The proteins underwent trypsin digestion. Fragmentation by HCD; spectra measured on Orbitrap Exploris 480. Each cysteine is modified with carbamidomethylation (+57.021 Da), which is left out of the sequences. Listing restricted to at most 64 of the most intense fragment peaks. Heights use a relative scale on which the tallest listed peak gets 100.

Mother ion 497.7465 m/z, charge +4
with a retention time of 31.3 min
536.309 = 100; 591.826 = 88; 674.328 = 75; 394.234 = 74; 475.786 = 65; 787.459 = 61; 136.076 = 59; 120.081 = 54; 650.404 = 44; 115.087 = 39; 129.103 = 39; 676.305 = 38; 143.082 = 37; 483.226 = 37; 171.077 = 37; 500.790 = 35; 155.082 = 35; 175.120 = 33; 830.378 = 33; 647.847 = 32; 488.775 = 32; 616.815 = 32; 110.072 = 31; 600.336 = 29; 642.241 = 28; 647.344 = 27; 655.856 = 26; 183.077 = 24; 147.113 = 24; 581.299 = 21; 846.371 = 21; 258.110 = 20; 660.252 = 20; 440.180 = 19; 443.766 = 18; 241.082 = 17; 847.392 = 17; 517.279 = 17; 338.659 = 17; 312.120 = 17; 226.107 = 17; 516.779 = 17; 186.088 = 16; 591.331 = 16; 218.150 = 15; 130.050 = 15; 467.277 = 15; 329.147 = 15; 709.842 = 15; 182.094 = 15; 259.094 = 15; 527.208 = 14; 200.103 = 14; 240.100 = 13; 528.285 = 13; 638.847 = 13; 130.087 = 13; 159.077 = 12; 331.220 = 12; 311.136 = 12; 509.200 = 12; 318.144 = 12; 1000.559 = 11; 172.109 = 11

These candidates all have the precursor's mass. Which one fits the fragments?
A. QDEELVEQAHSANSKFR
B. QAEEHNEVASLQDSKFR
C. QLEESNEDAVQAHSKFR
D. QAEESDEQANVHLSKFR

Answer D: QAEESDEQANVHLSKFR.

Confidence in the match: 99%
Marked peaks:
- 110.07: immonium H
- 120.08: immonium F
- 172.11: a2
- 175.12: y1
- 182.09: b2-H2O
- 183.08: b2-NH3
- 186.09: internal AN
- 200.10: b2
- 240.10: internal EQ-H2O
- 241.08: internal EE-H2O
- 258.11: internal EQ
- 259.09: internal EE
- 311.14: b3-H2O
- 312.12: b3-NH3
- 329.15: b3
- 394.23: y6²⁺
- 440.18: b4-H2O
- 443.77: y7²⁺
- 500.79: y8²⁺
- 527.21: b5-H2O
- 536.31: y9²⁺
- 591.33: y10-H2O²⁺
- 591.83: y10-NH3²⁺
- 600.34: y10²⁺
- 642.24: b6-H2O
- 650.40: y5
- 655.86: y11-H2O²⁺
- 660.25: b6
- 787.46: y6
- 1000.56: y8